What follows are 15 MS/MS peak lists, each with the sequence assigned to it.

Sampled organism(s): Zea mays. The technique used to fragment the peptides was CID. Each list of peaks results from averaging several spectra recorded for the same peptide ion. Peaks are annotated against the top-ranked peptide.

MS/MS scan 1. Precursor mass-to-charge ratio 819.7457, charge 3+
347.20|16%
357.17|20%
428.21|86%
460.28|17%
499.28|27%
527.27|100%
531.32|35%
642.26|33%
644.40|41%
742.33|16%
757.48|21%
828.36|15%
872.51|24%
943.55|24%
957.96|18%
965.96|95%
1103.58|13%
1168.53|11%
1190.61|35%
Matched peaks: {"347.20": "y3 +ATR", "460.28": "y4 +L", "531.32": "y5 +A", "644.40": "y6 +L", "757.48": "y7 +I", "872.51": "y8 +D", "943.55": "y9 +A", "1103.58": "y10 +C[+57.0215]", "1190.61": "y11 +S", "965.96": "y18++", "357.17": "b4", "428.21": "b5 +A", "527.27": "b6 +V", "1168.53": "b12", "499.28": "a6", "642.26": "int PAC[+57.0215]ANQ"}
Plausible peptides:
  AAVDAVPAC[+57.0215]ANQVSC[+57.0215]ADILALATR | 0.99
Intensity explained: 92%; Residues whose order the peaks leave open: A1-D4, P7-Q12, A22-R24

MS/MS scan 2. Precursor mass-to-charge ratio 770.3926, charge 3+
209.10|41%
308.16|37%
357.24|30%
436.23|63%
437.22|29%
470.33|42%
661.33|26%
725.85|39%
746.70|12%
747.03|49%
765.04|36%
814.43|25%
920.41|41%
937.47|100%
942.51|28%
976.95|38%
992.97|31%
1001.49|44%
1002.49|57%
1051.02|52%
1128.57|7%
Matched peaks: {"357.24": "y3 +PIK", "470.33": "y4 +L", "814.43": "y7 +DND", "942.51": "y8 +K", "1128.57": "y10 +AD", "937.47": "y17++", "1001.49": "y18++ +Q", "1051.02": "y19++ +V", "746.70": "y20+++ +H", "209.10": "b2 +AH", "308.16": "b3 +V", "436.23": "b4 +Q", "661.33": "b6 +PQ", "920.41": "b17++", "976.95": "b18++ +L", "992.97": "y18-NH3++", "437.22": "b4 13C"}
Plausible peptides:
  AHVQPQQAPSHADKDNDLPIK | 0.90
Intensity explained: 78%; Residues whose order the peaks leave open: P5-Q6, Q7-H11, A12-D13, D15-D17, P19-K21

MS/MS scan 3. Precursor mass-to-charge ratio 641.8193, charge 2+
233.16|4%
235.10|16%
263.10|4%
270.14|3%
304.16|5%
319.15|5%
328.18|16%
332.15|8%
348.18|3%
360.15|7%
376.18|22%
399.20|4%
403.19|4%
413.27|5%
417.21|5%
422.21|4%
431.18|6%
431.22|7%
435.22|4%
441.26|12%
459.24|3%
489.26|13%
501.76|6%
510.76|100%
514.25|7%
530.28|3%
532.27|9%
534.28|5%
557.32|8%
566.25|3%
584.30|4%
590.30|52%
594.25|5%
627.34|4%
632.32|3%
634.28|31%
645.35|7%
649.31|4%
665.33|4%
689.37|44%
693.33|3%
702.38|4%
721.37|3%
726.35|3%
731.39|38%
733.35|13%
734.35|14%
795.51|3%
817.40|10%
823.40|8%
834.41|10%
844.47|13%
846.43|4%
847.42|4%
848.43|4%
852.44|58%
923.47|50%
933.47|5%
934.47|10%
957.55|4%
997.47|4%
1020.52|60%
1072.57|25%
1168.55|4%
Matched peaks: {"319.15": "y3 +N[+0.9840]GK", "376.18": "y4 +G", "489.26": "y5 +L", "590.30": "y6 +T", "689.37": "y7 +V", "852.44": "y8 +Y", "923.47": "y9 +A", "1020.52": "y10 +P", "510.76": "y10++", "584.30": "y11++ +F", "263.10": "b2 +DF", "360.15": "b3 +P", "431.18": "b4 +A", "594.25": "b5 +Y", "501.76": "y10-H2O++", "235.10": "a2", "332.15": "a3", "403.19": "a4", "566.25": "a5", "431.22": "int PAYV", "435.22": "int AYVT", "532.27": "int PAYVT", "645.35": "int PAYVTL"}
Plausible peptides:
  DFPAYVTLGN[+0.9840]GK | 0.99
Intensity explained: 61%; Residues whose order the peaks leave open: N10-K12

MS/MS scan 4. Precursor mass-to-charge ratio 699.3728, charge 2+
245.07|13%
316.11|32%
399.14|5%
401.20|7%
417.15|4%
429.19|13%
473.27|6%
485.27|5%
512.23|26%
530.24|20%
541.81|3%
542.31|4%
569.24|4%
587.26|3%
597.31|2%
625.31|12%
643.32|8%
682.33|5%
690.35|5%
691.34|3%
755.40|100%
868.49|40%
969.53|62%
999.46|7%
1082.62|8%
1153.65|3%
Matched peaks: {"473.27": "y5", "755.40": "y8 +GPQ", "868.49": "y9 +L", "969.53": "y10 +T", "485.27": "y10++", "1082.62": "y11 +I", "541.81": "y11++", "1153.65": "y12 +A", "245.07": "b2 +DE", "316.11": "b3 +A", "429.19": "b4 +I", "530.24": "b5 +T", "643.32": "b6 +L", "512.23": "b5-H2O", "625.31": "b6-H2O", "682.33": "b7-H2O", "401.20": "a4", "542.31": "y11++ 13C"}
Plausible peptides:
  DEAITLGPQGGLAR | 0.90
Intensity explained: 91%; Residues whose order the peaks leave open: D1-E2, G7-Q9, G10-R14

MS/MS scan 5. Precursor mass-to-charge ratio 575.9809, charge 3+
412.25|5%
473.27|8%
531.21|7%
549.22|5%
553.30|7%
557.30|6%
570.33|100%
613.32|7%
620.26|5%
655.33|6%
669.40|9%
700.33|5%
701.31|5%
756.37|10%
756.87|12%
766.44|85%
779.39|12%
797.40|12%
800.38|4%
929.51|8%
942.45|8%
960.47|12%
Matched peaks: {"473.27": "y4", "570.33": "y5 +P", "669.40": "y6 +V", "766.44": "y7 +P", "929.51": "y8 +Y", "557.30": "y10++ +PS", "412.25": "b5", "613.32": "b8 +SGG", "797.40": "b10 +PS", "960.47": "b11 +Y", "553.30": "y5-NH3", "779.39": "b10-H2O", "942.45": "b11-H2O"}
Plausible peptides:
  AAVVASGGPSYPVPLGQR | 0.90
Intensity explained: 83%; Residues whose order the peaks leave open: A1-A5, S6-G8, P9-S10, L15-R18

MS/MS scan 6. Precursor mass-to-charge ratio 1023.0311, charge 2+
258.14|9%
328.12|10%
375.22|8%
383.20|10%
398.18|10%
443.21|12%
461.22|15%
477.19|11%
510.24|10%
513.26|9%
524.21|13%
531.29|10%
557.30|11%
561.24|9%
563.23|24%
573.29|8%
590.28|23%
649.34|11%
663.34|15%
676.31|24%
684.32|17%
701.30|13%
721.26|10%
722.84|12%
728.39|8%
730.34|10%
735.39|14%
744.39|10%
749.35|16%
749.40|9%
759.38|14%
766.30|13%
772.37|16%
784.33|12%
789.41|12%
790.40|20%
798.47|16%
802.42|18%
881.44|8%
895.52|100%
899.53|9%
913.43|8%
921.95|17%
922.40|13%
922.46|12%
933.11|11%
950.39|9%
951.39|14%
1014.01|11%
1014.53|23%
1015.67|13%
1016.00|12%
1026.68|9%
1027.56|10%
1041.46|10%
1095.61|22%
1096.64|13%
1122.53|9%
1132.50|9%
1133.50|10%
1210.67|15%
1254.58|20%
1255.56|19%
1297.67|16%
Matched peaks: {"375.22": "y3 +VEK", "798.47": "y7", "895.52": "y8 +P", "1095.61": "y10 +SL", "1210.67": "y11 +D", "1297.67": "y12 +S", "649.34": "y12++", "728.39": "y14++ +SA", "443.21": "b4", "590.28": "b5 +F", "950.39": "b9", "258.14": "y2-H2O", "921.95": "y17-H2O++", "922.46": "y17-NH3++", "730.34": "b7-H2O", "1132.50": "b11-H2O", "922.40": "a9", "1014.01": "precursor-H2O++", "1014.53": "precursor-NH3++", "1133.50": "b11-H2O 13C"}
Plausible peptides:
  ALEEFSASDSLPLRPGVEK | 0.90
Intensity explained: 39%; Residues whose order the peaks leave open: A1-E4, S6-A7, S10-L11, L13-G16, V17-K19

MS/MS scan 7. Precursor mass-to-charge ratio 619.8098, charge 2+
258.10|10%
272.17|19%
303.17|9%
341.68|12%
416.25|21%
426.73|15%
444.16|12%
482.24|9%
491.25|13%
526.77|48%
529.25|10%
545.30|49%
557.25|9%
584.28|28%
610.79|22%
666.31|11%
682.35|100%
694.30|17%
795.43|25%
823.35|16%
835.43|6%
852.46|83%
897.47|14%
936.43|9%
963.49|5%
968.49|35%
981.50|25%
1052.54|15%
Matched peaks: {"303.17": "y2 +QR", "416.25": "y3 +I", "545.30": "y4 +E", "682.35": "y5 +H", "341.68": "y5++", "795.43": "y6 +L", "852.46": "y7 +G", "426.73": "y7++", "981.50": "y8 +E", "491.25": "y8++", "1052.54": "y9 +A", "526.77": "y9++", "584.28": "y10++ +D", "258.10": "b3 +ADA", "444.16": "b5 +EG", "557.25": "b6 +L", "694.30": "b7 +H", "823.35": "b8 +E", "936.43": "b9 +I", "835.43": "y7-NH3", "963.49": "y8-H2O", "482.24": "y8-H2O++", "529.25": "a6", "666.31": "a7", "610.79": "precursor-H2O++"}
Plausible peptides:
  ADAEGLHEIQR | 0.99
Intensity explained: 89%; Residues whose order the peaks leave open: Q10-R11

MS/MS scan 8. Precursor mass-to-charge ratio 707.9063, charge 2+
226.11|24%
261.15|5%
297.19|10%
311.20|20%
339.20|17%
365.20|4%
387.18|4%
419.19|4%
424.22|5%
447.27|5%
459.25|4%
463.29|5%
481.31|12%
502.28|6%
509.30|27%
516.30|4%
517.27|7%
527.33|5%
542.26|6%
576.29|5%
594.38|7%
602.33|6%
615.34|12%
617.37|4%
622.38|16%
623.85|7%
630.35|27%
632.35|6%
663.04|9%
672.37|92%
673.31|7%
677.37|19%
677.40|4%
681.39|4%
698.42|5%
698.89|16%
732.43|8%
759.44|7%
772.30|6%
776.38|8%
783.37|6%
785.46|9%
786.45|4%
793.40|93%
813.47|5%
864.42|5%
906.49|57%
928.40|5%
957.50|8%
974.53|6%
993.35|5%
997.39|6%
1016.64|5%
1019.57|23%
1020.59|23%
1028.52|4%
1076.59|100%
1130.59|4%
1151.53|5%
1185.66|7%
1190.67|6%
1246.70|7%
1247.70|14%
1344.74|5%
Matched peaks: {"516.30": "y4", "630.35": "y5 +N", "793.40": "y6 +Y", "906.49": "y7 +L", "1019.57": "y8 +L", "1076.59": "y9 +G", "1246.70": "y11 +GI", "623.85": "y11++", "672.37": "y12++ +P", "226.11": "b3 +APG", "339.20": "b4 +I", "509.30": "b6 +GL", "622.38": "b7 +L", "1028.52": "b10 +YNE", "776.38": "y6-NH3", "615.34": "y11-NH3++", "311.20": "a4", "481.31": "a6", "594.38": "a7", "698.89": "precursor-H2O++"}
Plausible peptides:
  APGIGLLYNELVR | 0.99
Intensity explained: 66%; Residues whose order the peaks leave open: L11-R13

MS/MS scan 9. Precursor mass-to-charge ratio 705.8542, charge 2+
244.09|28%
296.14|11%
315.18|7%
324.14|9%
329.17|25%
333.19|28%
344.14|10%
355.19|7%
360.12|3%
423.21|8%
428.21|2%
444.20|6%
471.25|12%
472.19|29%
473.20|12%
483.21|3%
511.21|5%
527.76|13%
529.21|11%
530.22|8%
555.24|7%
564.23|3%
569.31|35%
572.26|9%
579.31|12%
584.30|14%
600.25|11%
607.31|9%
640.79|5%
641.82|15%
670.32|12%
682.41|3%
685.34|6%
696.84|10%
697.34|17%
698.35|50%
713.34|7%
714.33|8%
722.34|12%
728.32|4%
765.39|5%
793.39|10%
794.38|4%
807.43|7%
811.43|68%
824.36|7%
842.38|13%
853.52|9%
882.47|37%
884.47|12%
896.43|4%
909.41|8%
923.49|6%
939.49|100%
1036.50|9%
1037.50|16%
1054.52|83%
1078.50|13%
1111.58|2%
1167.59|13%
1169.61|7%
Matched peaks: {"333.19": "y2 +WK", "569.31": "y4 +VH", "698.35": "y5 +E", "811.43": "y6 +L", "882.47": "y7 +A", "939.49": "y8 +G", "1054.52": "y9 +D", "527.76": "y9++", "1167.59": "y10 +L", "584.30": "y10++", "641.82": "y11++ +D", "670.32": "y12++ +G", "244.09": "b3 +AGD", "472.19": "b5 +LD", "529.21": "b6 +G", "600.25": "b7 +A", "842.38": "b9 +LE", "1078.50": "b11 +VH", "315.18": "y2-H2O", "1036.50": "y9-H2O", "1037.50": "y9-NH3", "511.21": "b6-H2O", "824.36": "b9-H2O", "444.20": "a5", "572.26": "a7", "696.84": "precursor-H2O++", "296.14": "int HW-CO", "324.14": "int HW", "344.14": "int DLD", "423.21": "int VHW", "473.20": "b5 13C", "697.34": "precursor-H2O++ 13C"}
Plausible peptides:
  AGDLDGALEVHWK | 0.99
Intensity explained: 77%; Residues whose order the peaks leave open: V10-H11, W12-K13

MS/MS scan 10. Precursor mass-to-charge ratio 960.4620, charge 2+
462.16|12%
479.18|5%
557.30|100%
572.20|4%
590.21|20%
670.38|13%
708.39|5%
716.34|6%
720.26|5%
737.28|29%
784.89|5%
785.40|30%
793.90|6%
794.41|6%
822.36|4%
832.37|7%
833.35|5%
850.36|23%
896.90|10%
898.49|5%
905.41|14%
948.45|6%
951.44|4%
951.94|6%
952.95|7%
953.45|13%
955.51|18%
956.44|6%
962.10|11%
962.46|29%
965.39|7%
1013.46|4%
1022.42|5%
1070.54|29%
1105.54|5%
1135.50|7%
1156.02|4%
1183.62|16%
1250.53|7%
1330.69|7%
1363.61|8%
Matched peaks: {"557.30": "y5", "670.38": "y6 +I", "785.40": "y7 +D", "898.49": "y8 +L", "955.51": "y9 +G", "1070.54": "y10 +D", "1183.62": "y11 +I", "1330.69": "y12 +F", "793.90": "y14++ +QQ", "462.16": "b4", "590.21": "b5 +Q", "737.28": "b6 +F", "850.36": "b7 +I", "965.39": "b8 +D", "1022.42": "b9 +G", "1135.50": "b10 +L", "1250.53": "b11 +D", "1363.61": "b12 +I", "784.89": "y14-H2O++", "572.20": "b5-H2O", "822.36": "a7", "951.44": "precursor-H2O++", "951.94": "precursor-NH3++", "794.41": "y14++ 13C"}
Plausible peptides:
  DSMQQFIDGLDIPGEVR | 0.99
Intensity explained: 72%; Residues whose order the peaks leave open: D1-M3, P13-R17

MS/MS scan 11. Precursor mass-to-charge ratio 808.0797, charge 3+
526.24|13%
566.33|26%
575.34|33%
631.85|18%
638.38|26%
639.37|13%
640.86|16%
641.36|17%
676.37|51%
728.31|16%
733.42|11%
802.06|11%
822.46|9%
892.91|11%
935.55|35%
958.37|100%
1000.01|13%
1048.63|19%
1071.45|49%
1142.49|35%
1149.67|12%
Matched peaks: {"526.24": "y4", "728.31": "y6 +AM", "958.37": "y8 +N[+0.9840]D", "1071.45": "y9 +L", "1142.49": "y10 +A", "892.91": "y16++", "638.38": "b6", "822.46": "b8 +PS", "935.55": "b9 +L", "1048.63": "b10 +L", "1149.67": "b11 +T", "575.34": "b11++", "640.86": "b12++ +M", "676.37": "b13++ +A", "566.33": "b11-H2O++", "631.85": "b12-H2O++", "802.06": "precursor-H2O+++", "639.37": "b6 13C", "641.36": "b12++ 13C"}
Plausible peptides:
  AKPELVPSLLTMALN[+0.9840]DAMTYDK | 0.90
Intensity explained: 96%; Residues whose order the peaks leave open: A1-V6, P7-S8, N15-D16, A17-M18, T19-K22

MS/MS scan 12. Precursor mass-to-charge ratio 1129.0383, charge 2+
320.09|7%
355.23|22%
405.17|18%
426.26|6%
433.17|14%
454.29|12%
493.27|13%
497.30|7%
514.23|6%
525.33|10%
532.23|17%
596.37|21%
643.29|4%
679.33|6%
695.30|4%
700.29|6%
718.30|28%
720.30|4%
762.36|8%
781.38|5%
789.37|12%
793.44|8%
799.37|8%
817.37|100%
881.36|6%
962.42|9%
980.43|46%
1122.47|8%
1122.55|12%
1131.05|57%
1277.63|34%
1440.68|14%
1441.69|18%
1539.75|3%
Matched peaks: {"493.27": "y4", "679.33": "y6 +AD", "1277.63": "y12", "1440.68": "y13 +Y", "1539.75": "y14 +V", "320.09": "b3 +DM[+15.9949]G", "433.17": "b4 +I", "532.23": "b5 +V", "718.30": "b7 +DA", "817.37": "b8 +V", "980.43": "b9 +Y", "762.36": "y7-H2O", "514.23": "b5-H2O", "700.29": "b7-H2O", "962.42": "b9-H2O", "405.17": "a4", "789.37": "a8", "1441.69": "y13 13C"}
Plausible peptides:
  DM[+15.9949]GIVDAVYPSALETADQAFK | 0.90
Intensity explained: 65%; Residues whose order the peaks leave open: D1-G3, D6-A7, P10-T15, A16-D17, Q18-K21

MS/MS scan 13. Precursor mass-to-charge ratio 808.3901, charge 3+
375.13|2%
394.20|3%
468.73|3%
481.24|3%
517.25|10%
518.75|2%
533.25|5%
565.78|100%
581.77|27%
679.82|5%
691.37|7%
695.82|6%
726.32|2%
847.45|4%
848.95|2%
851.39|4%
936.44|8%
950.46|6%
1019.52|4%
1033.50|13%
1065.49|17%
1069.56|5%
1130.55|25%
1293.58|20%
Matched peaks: {"726.32": "y6", "936.44": "y8 +PL", "468.73": "y8++", "1033.50": "y9 +P", "517.25": "y9++", "1130.55": "y10 +P", "565.78": "y10++", "679.82": "y12++ +PM", "394.20": "b4", "481.24": "b5 +S", "691.37": "b7 +PI", "851.39": "b8 +C[+57.0215]", "950.46": "b9 +V", "1065.49": "b10 +D", "1293.58": "b12 +PM", "375.13": "int C[+57.0215]VD"}
Plausible peptides:
  APPQSPIC[+57.0215]VDPMPPPLFEMSGR | 0.90
Intensity explained: 81%; Residues whose order the peaks leave open: A1-Q4, P6-I7, P11-M12, P15-L16, F17-R22

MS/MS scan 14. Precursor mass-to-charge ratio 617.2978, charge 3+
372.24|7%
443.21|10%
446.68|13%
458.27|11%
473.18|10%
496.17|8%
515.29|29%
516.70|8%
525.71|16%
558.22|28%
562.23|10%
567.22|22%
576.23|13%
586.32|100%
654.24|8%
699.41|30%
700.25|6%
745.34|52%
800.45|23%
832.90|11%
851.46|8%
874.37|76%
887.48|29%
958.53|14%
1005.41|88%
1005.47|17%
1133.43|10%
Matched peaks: {"458.27": "y4", "515.29": "y5 +G", "586.32": "y6 +A", "699.41": "y7 +I", "800.45": "y8 +T", "887.48": "y9 +S", "496.17": "b5", "654.24": "b7 +GT", "446.68": "b9++ +HT", "525.71": "b11++ +AS", "576.23": "b12++ +T", "473.18": "b10-H2O++", "516.70": "b11-H2O++", "1133.43": "b12-H2O", "567.22": "b12-H2O++"}
Plausible peptides:
  DAN[+0.9840]GHGTHTASTIAGSPVR | 0.99
Intensity explained: 50%; Residues whose order the peaks leave open: D1-H5, G6-T7, H8-T9, S16-R19

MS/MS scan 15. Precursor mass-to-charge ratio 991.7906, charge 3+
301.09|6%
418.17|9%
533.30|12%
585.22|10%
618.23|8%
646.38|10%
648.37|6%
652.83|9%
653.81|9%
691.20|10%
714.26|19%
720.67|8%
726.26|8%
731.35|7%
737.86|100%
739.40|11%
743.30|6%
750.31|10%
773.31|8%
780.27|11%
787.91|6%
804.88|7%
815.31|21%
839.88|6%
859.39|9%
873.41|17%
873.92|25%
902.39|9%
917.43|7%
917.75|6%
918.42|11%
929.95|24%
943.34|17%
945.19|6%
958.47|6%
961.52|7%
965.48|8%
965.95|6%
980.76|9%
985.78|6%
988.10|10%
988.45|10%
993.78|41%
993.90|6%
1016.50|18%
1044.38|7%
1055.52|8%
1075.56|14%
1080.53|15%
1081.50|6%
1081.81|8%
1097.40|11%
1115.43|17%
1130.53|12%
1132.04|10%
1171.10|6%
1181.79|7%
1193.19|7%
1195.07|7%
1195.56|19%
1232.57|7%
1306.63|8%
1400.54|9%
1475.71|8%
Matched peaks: {"533.30": "y5", "646.38": "y6 +L", "961.52": "y9 +SDL", "1075.56": "y10 +N", "1306.63": "y12 +C[+57.0215]A", "653.81": "y12++", "737.86": "y14++ +PA", "873.41": "y17++ +N[+0.9840]GV", "929.95": "y18++ +I", "965.48": "y19++ +A", "418.17": "b4", "780.27": "b7 +MC[+57.0215]A", "943.34": "b8 +Y", "1044.38": "b9 +T", "1115.43": "b10 +A", "1400.54": "b13 +IN[+0.9840]G", "301.09": "b3-H2O", "1097.40": "b10-H2O", "985.78": "precursor-H2O+++", "873.92": "y17++ 13C"}
Plausible peptides:
  ASC[+57.0215]VMC[+57.0215]AYTAIN[+0.9840]GVPAC[+57.0215]ANSDLLTGTVR | 0.90
Intensity explained: 43%; Residues whose order the peaks leave open: A1-V4, M5-A7, N12-G13, P15-A16, C17-A18, S20-L22, T24-R28